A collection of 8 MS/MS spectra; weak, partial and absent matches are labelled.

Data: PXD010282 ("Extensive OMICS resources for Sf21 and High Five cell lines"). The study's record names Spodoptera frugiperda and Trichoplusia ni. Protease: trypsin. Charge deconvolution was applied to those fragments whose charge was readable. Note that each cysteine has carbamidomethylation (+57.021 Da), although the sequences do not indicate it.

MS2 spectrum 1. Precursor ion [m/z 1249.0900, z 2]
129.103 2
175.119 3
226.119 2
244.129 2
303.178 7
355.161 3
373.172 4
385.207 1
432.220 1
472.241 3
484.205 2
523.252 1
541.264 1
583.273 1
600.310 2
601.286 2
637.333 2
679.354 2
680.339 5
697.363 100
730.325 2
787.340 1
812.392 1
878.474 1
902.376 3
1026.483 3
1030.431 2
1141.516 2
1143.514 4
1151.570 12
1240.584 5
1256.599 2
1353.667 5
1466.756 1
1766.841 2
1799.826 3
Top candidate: DKEVEEGDQIIVDDVDPPAEQR selected as M+1
Confidence: very strong, 99%
Runners-up: nothing close
Elemental formula: C104H166N28O43
Theoretical neutral mass: 2495.1664 Da
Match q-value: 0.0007
Precursor neutral mass: 2496.165 Da (M+1 peak)
Interpreted peaks: 697.363 -> y6, 303.178 -> y2, 1353.667 -> y12, 680.339 -> y6-NH3, 1240.584 -> y11, 1143.514 -> b10, 373.172 -> b3, 902.376 -> b8, 1799.826 -> b16, 355.161 -> b3-H2O, 175.119 -> y1, 472.241 -> b4, 1026.483 -> y9, 600.310 -> y5, 244.129 -> b2, 1256.599 -> b11, 601.286 -> b5, 1030.431 -> b9, 1141.516 -> y10, 679.354 -> y6-H2O, 226.119 -> b2-H2O, 730.325 -> b6, 1766.841 -> y16, 1466.756 -> y13, 432.220 -> y3, 583.273 -> b5-H2O, 787.340 -> b7, 812.392 -> y7, 523.252 -> PPAEQ internal

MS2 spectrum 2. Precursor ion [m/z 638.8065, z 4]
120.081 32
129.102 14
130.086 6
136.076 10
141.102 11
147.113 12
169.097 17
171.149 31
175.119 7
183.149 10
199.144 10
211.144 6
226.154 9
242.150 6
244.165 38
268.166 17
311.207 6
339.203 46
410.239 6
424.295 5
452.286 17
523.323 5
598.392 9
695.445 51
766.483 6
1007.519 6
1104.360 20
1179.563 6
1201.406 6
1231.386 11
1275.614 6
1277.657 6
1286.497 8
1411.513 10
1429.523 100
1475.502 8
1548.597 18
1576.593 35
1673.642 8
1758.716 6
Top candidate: VVGYADGECDPIDFPIAPAVAIPK, carrying a calcium ion in place of two protons (+37.947 Da) at an undetermined site
Confidence: weak, 40%
Runners-up: nothing close
Precursor neutral mass: 2551.197 Da
Interpreted peaks: 1429.523 -> b13, 695.445 -> y7, 339.203 -> APAV internal, 244.165 -> y2, 1576.593 -> b14, 120.081 -> F immonium, 171.149 -> a2, 1104.360 -> b10, 1548.597 -> a14, 169.097 -> AP internal, 268.166 -> PAV internal, 452.286 -> PAVAI internal, 129.102 -> y1-H2O, 147.113 -> y1, 141.102 -> AP-CO internal, 1411.513 -> b13-H2O, 183.149 -> PI-CO internal, 199.144 -> b2, 136.076 -> Y immonium, 226.154 -> y2-H2O, 598.392 -> y6, 1673.642 -> b15, 1201.406 -> b11, 242.150 -> AVA internal, 130.086 -> y1-NH3, 766.483 -> y8, 211.144 -> PI internal

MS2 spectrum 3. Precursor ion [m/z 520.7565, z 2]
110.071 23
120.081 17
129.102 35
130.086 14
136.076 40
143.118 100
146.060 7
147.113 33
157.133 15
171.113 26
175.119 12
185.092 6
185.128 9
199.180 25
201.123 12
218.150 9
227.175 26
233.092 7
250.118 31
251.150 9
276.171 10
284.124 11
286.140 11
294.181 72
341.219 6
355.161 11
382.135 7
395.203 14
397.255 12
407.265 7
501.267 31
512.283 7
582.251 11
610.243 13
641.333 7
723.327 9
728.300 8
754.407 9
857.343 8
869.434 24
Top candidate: NYYVPGEAK
Confidence: moderate, 70%
Runners-up: nothing close
Precursor neutral mass: 1039.498 Da
Interpreted peaks: 136.076 -> Y immonium, 129.102 -> y1-H2O, 147.113 -> y1, 501.267 -> y5, 250.118 -> a2, 130.086 -> y1-NH3, 201.123 -> y2-NH3, 355.161 -> PGEA internal, 284.124 -> PGE internal, 218.150 -> y2

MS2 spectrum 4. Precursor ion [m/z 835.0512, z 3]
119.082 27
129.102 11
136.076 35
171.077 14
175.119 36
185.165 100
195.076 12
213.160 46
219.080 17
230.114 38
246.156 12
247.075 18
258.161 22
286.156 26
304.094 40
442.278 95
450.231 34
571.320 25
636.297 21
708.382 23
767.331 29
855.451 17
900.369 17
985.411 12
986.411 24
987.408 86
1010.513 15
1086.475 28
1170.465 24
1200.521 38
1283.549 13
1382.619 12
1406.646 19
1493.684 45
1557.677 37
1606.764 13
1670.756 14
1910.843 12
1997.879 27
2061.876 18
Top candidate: VITQSGSCLSYW[+31.9898]SM[+15.9949]FHEPVAR
Confidence: very weak, 35%
Runners-up: nothing close
Precursor neutral mass: 2502.132 Da
Interpreted peaks: 185.165 -> a2, 442.278 -> y4, 213.160 -> b2, 1493.684 -> y12-CH4SO, 230.114 -> TQ internal, 1557.677 -> y12, 175.119 -> y1, 136.076 -> Y immonium, 1086.475 -> y18-H2O^2+, 1997.879 -> y17-CH4SO, 571.320 -> y5, 708.382 -> y6, 1406.646 -> y11-CH4SO, 2061.876 -> b17, 855.451 -> y7, 1670.756 -> y13, 1606.764 -> y13-CH4SO, 1910.843 -> y16-CH4SO, 246.156 -> y2

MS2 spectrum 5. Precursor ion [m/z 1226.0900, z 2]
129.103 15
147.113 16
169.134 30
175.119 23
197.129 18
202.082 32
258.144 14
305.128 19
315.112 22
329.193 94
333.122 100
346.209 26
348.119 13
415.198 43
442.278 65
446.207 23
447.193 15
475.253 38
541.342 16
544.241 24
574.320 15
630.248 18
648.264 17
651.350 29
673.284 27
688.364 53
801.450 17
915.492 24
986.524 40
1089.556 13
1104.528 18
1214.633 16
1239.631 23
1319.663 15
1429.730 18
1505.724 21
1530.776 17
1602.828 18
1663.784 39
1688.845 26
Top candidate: NSMISDISATSQEVANINVEAQK selected as M+2
Confidence: strong, 90%
Runners-up: nothing close
Elemental formula: C100H169N29O40S
Theoretical neutral mass: 2448.1802 Da
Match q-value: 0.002
Precursor neutral mass: 2450.165 Da (M+2 peak)
Interpreted peaks: 333.122 -> b3, 688.364 -> y6, 986.524 -> y9, 475.253 -> y4, 202.082 -> b2, 346.209 -> y3, 1688.845 -> y16, 915.492 -> y8, 446.207 -> b4, 315.112 -> b3-H2O, 305.128 -> a3, 1429.730 -> y13, 648.264 -> b6, 1530.776 -> y14, 801.450 -> y7, 147.113 -> y1, 1214.633 -> y11, 574.320 -> y5, 129.103 -> y1-H2O, 447.193 -> MISD internal, 258.144 -> y2-NH3

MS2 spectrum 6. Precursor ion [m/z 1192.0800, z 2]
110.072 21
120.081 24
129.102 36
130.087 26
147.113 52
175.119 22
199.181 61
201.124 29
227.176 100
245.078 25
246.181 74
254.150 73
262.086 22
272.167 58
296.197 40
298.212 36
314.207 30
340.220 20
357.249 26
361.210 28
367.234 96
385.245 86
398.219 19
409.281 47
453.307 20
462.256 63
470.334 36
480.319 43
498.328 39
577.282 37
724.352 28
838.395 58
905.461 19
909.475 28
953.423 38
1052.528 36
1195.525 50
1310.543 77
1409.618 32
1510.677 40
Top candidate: ILASLLNM[+15.9949]TVDNQDNFDTDVK selected as M+1
Confidence: very strong, 99%
Runners-up: nothing close
Elemental formula: C101H164N26O38S
Theoretical neutral mass: 2381.1421 Da
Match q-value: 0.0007
Precursor neutral mass: 2382.145 Da (M+1 peak)
Interpreted peaks: 227.176 -> b2, 367.234 -> b4-H2O, 385.245 -> b4, 1310.543 -> y11, 246.181 -> y2, 462.256 -> y4, 199.181 -> a2, 838.395 -> y7, 147.113 -> y1, 1195.525 -> y10, 480.319 -> b5-H2O, 1510.677 -> y13, 296.197 -> SLL-H2O internal, 498.328 -> b5, 953.423 -> y8, 577.282 -> y5, 298.212 -> b3, 129.102 -> y1-H2O, 470.334 -> a5, 1409.618 -> y12, 314.207 -> SLL internal, 201.124 -> SL internal, 724.352 -> y6, 361.210 -> y3, 130.087 -> y1-NH3, 357.249 -> a4, 120.081 -> F immonium, 262.086 -> NM[+15.9949] internal

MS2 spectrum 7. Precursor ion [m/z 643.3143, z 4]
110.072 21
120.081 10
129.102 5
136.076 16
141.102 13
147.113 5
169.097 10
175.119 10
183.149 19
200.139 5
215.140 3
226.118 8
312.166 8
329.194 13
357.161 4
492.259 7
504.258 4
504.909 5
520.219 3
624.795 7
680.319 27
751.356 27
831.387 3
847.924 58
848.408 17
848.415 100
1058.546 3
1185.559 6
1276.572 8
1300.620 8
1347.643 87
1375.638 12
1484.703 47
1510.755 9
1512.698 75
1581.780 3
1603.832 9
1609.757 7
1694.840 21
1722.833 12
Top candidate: AAPIY[+79.9663]NPVIPCVHPIPAGMYPGR
Confidence: strong, 85%
Runners-up: nothing close
Elemental formula: C115H177N30O31PS2
Theoretical neutral mass: 2569.2375 Da
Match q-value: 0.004
Protein: Galectin (LOC118278601, A0A9R0F5E5)
Position in protein: 2-24
Species: Spodoptera frugiperda
Precursor neutral mass: 2569.228 Da
Interpreted peaks: 1347.643 -> a12, 1512.698 -> b13, 1484.703 -> a13, 751.356 -> y7, 680.319 -> y6, 110.072 -> H immonium, 1694.840 -> a15, 848.408 -> y8, 136.076 -> Y immonium, 329.194 -> y3, 1722.833 -> b15, 1375.638 -> b12, 175.119 -> y1, 312.166 -> y3-NH3, 1276.572 -> b11, 226.118 -> PAG internal, 492.259 -> y4, 1609.757 -> b14, 357.161 -> PCV internal, 1058.546 -> y10, 520.219 -> PAGMY internal, 831.387 -> y8-NH3

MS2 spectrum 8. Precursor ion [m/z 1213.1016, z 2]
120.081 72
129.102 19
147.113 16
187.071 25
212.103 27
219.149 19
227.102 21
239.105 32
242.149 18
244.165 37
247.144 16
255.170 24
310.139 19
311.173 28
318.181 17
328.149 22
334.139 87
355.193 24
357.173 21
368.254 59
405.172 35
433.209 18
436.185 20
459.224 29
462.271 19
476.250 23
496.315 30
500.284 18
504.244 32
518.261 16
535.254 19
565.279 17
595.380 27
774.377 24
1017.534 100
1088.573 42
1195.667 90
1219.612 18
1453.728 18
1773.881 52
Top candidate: GEFVAFPETLNMAPYSAVQQPK selected as M+1
Confidence: very strong, 99%
Runners-up: nothing close
Elemental formula: C111H166N26O33S
Theoretical neutral mass: 2423.1831 Da
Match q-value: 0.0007
Protein: ubiquitinyl hydrolase 1 (LOC118269198, A0A2H1W3T0)
Position in protein: 369-390
Species: Spodoptera frugiperda
Precursor neutral mass: 2424.189 Da (M+1 peak)
Interpreted peaks: 1017.534 -> y9, 334.139 -> b3, 120.081 -> F immonium, 1773.881 -> y16, 1088.573 -> y10, 244.165 -> y2, 504.244 -> b5, 187.071 -> b2, 355.193 -> y3-NH3, 476.250 -> a5, 328.149 -> PET internal, 227.102 -> PE internal, 219.149 -> FV-CO internal, 310.139 -> PET-H2O internal, 129.102 -> y1-H2O, 433.209 -> b4, 500.284 -> y4, 1219.612 -> y11, 318.181 -> FVA internal, 247.144 -> FV internal, 518.261 -> PYSAV internal, 147.113 -> y1